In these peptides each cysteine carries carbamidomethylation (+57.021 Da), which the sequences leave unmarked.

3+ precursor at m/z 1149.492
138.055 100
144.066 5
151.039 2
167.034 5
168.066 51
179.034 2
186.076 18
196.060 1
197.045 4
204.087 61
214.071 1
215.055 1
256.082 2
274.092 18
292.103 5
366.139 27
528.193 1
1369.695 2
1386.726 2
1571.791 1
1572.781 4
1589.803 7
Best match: unidentified

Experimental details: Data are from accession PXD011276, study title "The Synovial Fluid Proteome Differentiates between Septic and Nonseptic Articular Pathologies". The sample was obtained from Equus caballus. Sample conditions: material: synovial fluid; health: osteochondrosis; extract: ProteoMiner low-abundance protein enrichment, on-bead tryptic digest. enzyme=trypsin. Spectra were acquired on Q Exactive.